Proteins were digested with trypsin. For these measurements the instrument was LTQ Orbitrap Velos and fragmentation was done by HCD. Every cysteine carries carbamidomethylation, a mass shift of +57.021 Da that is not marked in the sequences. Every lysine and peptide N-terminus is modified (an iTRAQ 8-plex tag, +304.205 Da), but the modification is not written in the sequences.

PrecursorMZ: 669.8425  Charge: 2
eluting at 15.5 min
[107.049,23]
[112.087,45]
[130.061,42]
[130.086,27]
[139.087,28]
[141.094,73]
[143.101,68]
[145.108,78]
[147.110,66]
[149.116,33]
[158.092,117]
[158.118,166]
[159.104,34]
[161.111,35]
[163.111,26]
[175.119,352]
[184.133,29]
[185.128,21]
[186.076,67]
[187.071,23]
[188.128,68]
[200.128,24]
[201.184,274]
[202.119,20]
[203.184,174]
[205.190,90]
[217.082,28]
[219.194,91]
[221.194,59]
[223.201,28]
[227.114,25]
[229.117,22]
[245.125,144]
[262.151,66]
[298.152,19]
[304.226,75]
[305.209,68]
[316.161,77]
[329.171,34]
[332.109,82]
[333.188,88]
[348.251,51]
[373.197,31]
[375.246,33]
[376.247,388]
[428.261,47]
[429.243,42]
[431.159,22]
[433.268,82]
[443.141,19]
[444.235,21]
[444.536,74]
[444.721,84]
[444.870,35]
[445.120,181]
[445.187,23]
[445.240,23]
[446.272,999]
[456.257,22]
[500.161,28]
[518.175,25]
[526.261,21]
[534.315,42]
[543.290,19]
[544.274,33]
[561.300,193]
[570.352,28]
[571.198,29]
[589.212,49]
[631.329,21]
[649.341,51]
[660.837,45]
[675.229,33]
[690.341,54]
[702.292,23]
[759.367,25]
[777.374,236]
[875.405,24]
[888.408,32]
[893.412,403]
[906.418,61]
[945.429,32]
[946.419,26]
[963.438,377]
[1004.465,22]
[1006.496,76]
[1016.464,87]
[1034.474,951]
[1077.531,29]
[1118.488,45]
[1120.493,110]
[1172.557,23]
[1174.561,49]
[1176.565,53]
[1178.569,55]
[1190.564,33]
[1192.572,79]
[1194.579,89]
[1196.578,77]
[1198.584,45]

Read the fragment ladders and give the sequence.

Charge 2+ and m/z 669.8425 put the neutral mass of the precursor at 1337.670 Da.

y-ion ladder, read starting at the C-terminus, from H2O plus a proton (19.018):
y1 175.119: +156.101 = R
y2 262.151: +87.032 = S
y3 333.188: +71.037 = A
y4 446.272: +113.084 = L/I
y5 561.300: +115.028 = D
y6 690.341: +129.041 = E
y7 777.374: +87.033 = S
y8 906.418: +129.044 = E
y9 963.438: +57.020 = G
MH+ minus the last y ion: 375.24 = A with the terminal +304.21

b series, read from the N-terminus, starting from a proton (1.007):
b1 376.247: +375.240 = A with the terminal +304.21
b2 433.268: +57.021 = G
b4 649.341: +216.073 = possibly D + T, or E + S
b6 893.412: +244.071 = possibly D + E, or M(+15.99) + P
b7 1006.496: +113.084 = L/I
b8 1077.531: +71.035 = A
Subtracting water and the last b ion from MH+: 243.14 = possibly R + S

Answer: the peptide is AGESEDLASR, with calculated mass 1337.673 Da. The mass differences alone cannot distinguish L from I.

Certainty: almost certain, 99%
What each peak is:
446.272 → y4
893.412 → b6
376.247 → b1
963.438 → y9
175.119 → y1
777.374 → y7
561.300 → y5
245.125 → y2-17
158.092 → y1-17
333.188 → y3
332.109 → int. SED
433.268 → b2
316.161 → y3-17
1006.496 → b7
305.209 → cleaved tag
262.151 → y2
906.418 → y8
690.341 → y6
649.341 → b4
348.251 → a1
428.261 → y4-18
112.087 → imm(R-17)
660.837 → precursor-18^2
534.315 → a3
429.243 → y4-17
544.274 → y5-17
888.408 → y8-18
945.429 → y9-18
1077.531 → b8
217.082 → int. ES
946.419 → y9-17
759.367 → y7-18
875.405 → b6-18
187.071 → int. GE
445.187 → int. SEDL
229.117 → int. DL
631.329 → b4-18
185.128 → int. LA
543.290 → y5-18